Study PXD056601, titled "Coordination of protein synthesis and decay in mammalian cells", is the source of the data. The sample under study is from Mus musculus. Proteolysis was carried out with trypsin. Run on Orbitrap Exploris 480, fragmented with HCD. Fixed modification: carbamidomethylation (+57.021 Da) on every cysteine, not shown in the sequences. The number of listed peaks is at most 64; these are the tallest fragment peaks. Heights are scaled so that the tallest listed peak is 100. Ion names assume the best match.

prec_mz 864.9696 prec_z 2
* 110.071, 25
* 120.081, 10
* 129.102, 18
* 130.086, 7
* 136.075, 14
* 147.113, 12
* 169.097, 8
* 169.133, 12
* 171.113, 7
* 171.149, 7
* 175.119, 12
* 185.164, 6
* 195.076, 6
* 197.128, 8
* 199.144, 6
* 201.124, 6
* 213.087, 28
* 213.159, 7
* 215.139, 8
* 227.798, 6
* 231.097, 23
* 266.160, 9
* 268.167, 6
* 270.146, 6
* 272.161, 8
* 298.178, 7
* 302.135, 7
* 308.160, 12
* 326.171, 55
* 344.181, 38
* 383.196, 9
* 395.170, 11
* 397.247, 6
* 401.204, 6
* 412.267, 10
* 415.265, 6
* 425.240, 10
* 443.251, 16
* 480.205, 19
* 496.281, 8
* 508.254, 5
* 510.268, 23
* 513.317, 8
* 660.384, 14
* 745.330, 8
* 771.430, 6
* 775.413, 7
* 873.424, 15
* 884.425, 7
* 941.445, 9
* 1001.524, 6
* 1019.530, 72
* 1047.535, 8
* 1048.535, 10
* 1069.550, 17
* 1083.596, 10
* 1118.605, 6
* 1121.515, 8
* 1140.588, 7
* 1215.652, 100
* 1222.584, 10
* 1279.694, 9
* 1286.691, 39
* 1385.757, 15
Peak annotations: Imm-H 110.071 | Imm-F 120.081 | y(1)-H2O 129.102 | y(1)-NH3 130.086 | y(1) 147.113 | internal AP 169.097 | internal PV-CO 169.133 | internal VA 171.113 | internal IV-CO 185.164 | internal PV 197.128 | b(2)-H2O 213.087 | internal IV 213.159 | internal TI 215.139 | b(2) 231.097 | internal HK 266.160 | internal VAP 268.167 | b(3)-H2O 326.171 | b(3) 344.181 | y(3) 412.267 | b(4)-H2O 425.240 | b(4) 443.251 | b(5)-H2O 496.281 | y(8)++ 510.268 | y(4) 513.317 | y(5) 660.384 | internal PFDFTH 745.330 | y(6) 775.413 | y(8)-H2O 1001.524 | y(8) 1019.530 | b(10) 1069.550 | y(9) 1118.605 | y(10) 1215.652 | y(11) 1286.691 | y(12) 1385.757
First choice: ETIVAPVPFDFTHKK
Confidence: high, 99%
PTMs: none
Molecular formula: C82H125N19O22
Error: -0.0 ppm
Bond coverage: 11 of 14
Source protein: Elongation factor G, mitochondrial (Gfm1, Q8K0D5)
Precursor neutral mass: 1727.925 Da
Order taken from the database: E1-T2, P8-F9, H13-K14